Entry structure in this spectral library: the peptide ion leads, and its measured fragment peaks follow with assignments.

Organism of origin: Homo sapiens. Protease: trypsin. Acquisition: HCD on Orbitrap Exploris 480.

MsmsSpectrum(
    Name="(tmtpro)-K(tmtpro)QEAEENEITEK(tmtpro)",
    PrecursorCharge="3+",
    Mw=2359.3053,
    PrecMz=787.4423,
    mz_array=[230.170,451.320,136.062,152.057,305.215,548.373,110.071,681.411,783.915,749.365,112.051,388.288,522.357,418.298,434.256,662.375,1103.100,876.418,719.394,173.150,820.522,1104.085,806.384,635.441,312.049,741.421,1102.583,138.055,769.919,597.852,175.119,684.399,406.263,580.363,2051.069,613.861,810.442,534.768,497.812,706.479,784.467,634.336,1163.524,1166.620,433.291,1068.530,390.304,533.332,1456.794,527.362,520.340,2049.043,505.294,136.076,252.109,322.241,1410.702,741.354,323.146,794.493,1418.780,175.157,204.087,1102.076],
    intensity_array=[100,65,65,58,55,48,45,30,30,30,29,27,26,25,21,20,19,19,16,16,16,15,15,14,14,14,14,13,12,12,11,11,11,11,10,10,10,10,9,9,9,9,9,8,8,8,8,7,7,7,7,7,7,6,6,6,6,6,6,6,6,6,6,6],
    ion=["","y1","","","whole tag","","","y3","b8^2","","","","","","","b6^2","","","b7^2","","","","","","","","","","","b5^2","","","","y2","","","","","b3^2","","","","","y7","b2^2","","","b4^2","","","","","","","","","","","","y4","","","",""]
)
Probability correct: 99%

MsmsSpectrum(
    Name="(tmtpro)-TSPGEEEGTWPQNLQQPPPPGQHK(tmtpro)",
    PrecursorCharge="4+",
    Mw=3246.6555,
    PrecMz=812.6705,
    mz_array=[159.092,581.338,484.286,967.565,532.812,1161.671,493.294,1064.618,340.161,226.119,870.512,776.411,1174.555,1192.566,905.453,588.379,451.320,453.248,406.262,1034.496,435.759,1091.518,709.363,581.304,1123.594,647.368,680.821,854.455,475.283,636.855,356.193,773.459,230.170,115.087,692.335,425.251,198.124,195.113,564.276,240.098,853.450,1378.647,1006.562,284.124,305.214,1164.571,1350.650,1148.540,339.166,257.124,1267.648,413.167,259.092,1360.633,470.272,598.331,110.071,241.082,167.118,1122.593,243.109,294.693,209.092,258.109],
    intensity_array=[100,72,58,57,43,43,40,34,34,31,31,30,26,23,20,19,18,17,15,13,13,13,13,12,11,11,10,10,10,9,9,9,9,8,8,8,8,7,7,7,7,7,7,6,6,6,6,6,6,6,6,6,5,5,5,5,5,5,5,5,5,5,4,4],
    ion=["imm W","y8^2","y6^2","y6","y7^2","y8","b2","y7","int. PQN","int. PQ","y5","b5","b9-H2O","b9","b6","y2","y1","int. PQNL","b1","b7","y5^2","b8","int. PQNLQQ","int. PQNLQ","","b4","","","b2-H2O","y9-NH3^2","int. QNL","y4","","","","","int. PQ-CO","int. PP","","","","b10","","int. PGE","whole tag","a9","a10","","","int. QQ","","int. PGEE","int. EE","b10-H2O","","","imm H","int. EE-H2O","int. PP-CO","","int. QN","y2^2","",""]
)
Probability correct: 99%